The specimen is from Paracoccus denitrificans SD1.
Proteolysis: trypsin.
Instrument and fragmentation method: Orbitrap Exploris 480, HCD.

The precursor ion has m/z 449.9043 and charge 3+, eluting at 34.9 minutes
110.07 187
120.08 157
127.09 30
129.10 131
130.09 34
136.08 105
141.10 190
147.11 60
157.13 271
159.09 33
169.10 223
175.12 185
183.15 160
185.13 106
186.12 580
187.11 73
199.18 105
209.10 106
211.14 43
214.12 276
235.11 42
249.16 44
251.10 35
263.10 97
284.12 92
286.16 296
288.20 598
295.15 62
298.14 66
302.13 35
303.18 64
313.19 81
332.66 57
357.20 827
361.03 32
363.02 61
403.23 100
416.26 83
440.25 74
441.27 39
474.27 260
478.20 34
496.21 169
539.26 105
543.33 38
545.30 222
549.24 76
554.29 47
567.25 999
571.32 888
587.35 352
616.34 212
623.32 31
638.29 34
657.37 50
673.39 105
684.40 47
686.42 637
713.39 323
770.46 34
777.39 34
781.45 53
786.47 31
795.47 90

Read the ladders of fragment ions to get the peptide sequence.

Neutral mass 1346.691 Da (precursor m/z 449.9043, 3+).

y series, read from the C-terminus, starting from water plus a proton (19.018):
y1 175.12: +156.10 = R
y2 288.20: +113.08 = L/I
y3 403.23: +115.03 = D
y4 474.27: +71.04 = A
y5 571.32: +97.05 = P
y6 684.40: +113.08 = L/I
y7 781.45: +97.05 = P
The gap from the last y ion to the whole peptide (MH+) is 566.25, which corresponds to a gap that this step does not resolve

Reading from the N-terminal end, the b series starts at a proton (1.007):
b2 209.10: +208.09 = a gap, perhaps A + H
b ion 496.21: +287.11 = a gap, perhaps T + W
b ion 567.25: +71.04 = A
b ion 777.39: +210.14 = a gap, perhaps L/I + P

Together the steps give [208.09 Da][287.11 Da]APLPADLR, with each open stretch written as its mass. I and L are not distinguished.

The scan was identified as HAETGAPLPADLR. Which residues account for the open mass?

HA accounts for the 208.09 gap (calc. 208.096).
ETG accounts for the 287.11 gap (calc. 287.112).
Its calculated mass is 1346.694 Da, and the precursor gives 1346.691.

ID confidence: 0.99
Interpreted peaks: {"Imm-H": 110.07, "y1": 175.12, "b2": 209.10, "internal-PAD": 284.12, "y5++": 286.16, "y2": 288.20, "internal-AET": 302.13, "b7++": 332.66, "y3": 403.23, "y4": 474.27, "b5-H2O": 478.20, "b5": 496.21, "a6": 539.26, "b6-H2O": 549.24, "y5-NH3": 554.29, "b6": 567.25, "y5": 571.32, "y6": 684.40, "b8": 777.39, "y7": 781.45}
Apparently also in the isolation window: ALPAELAGR [z=2] - b2 185.13, y3 303.18, y4 416.26, y5 545.30, y6 616.34, y7 713.39